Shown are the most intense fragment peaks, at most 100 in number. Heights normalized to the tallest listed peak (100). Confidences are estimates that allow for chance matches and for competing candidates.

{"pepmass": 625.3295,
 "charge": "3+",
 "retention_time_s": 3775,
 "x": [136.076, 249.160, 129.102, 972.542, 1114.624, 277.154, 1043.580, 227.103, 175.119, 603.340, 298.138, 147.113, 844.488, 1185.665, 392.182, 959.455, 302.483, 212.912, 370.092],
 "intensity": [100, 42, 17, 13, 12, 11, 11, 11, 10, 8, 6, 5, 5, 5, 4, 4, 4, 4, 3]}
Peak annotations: 147.113 y1 | 603.340 y6 | 844.488 y9 | 972.542 y11 | 1043.580 y12 | 1114.624 y13 | 1185.665 y14 | 277.154 b2 | 392.182 b3 | 959.455 b10 | 129.102 y1-H2O | 249.160 a2 | 227.103 internal-PE | 298.138 internal-PEA | 136.076 Y immonium
First choice: YLDPEAAAAGAAAVAAQ[Deamidated]GKK - 0.90
Mass error: +4.5 ppm
Intensity explained: 92%
Bond coverage: 10 of 19
Precursor neutral mass: 1872.967 Da
Residues whose order the peaks leave open: Y1-L2, P4-A6, A12-V14, A15-K19

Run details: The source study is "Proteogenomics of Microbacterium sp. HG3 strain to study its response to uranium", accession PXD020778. The sample was prepared from Microbacterium sp. Recorded for this sample: strain: HG3. Peptides were generated by digestion with trypsin. The instrument used was Q Exactive HF.